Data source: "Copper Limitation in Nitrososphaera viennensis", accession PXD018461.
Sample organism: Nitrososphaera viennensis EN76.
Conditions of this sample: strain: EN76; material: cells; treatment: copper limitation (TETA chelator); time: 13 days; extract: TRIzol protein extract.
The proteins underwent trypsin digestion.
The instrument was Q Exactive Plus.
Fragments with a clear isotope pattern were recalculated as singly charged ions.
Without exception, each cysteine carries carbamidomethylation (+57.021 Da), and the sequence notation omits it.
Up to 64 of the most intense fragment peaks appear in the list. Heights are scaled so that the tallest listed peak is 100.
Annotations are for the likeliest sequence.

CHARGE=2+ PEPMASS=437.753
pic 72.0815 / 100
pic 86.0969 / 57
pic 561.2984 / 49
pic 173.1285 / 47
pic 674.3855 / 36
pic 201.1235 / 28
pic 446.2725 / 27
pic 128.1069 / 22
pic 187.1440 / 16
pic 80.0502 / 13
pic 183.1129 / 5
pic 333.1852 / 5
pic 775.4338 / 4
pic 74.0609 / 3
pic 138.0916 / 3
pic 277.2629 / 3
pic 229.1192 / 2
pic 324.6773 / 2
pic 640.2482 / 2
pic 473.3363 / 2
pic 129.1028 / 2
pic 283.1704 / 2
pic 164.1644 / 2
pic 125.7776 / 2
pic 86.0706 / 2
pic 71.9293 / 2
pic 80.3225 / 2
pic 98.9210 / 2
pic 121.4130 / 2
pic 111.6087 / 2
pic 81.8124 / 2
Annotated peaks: 333.1852 y3 +SRA, 446.2725 y4 +I, 561.2984 y5 +D, 674.3855 y6 +I, 775.4338 y7 +T, 201.1235 b2 +VT, 183.1129 b2-18, 173.1285 a2, 229.1192 internal-ID, 72.0815 imm. V, 74.0609 imm. T, 86.0969 imm. L/I
Call: VTIDISRA
Estimated confidence: very strong, 99%
Modifications: none; Formula: C37H67N11O13; Intensity explained: 81%; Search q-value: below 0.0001; Protein's organism: Nitrososphaera viennensis; Neutral mass: 873.491 Da; Stretches of unproven order: S6-A8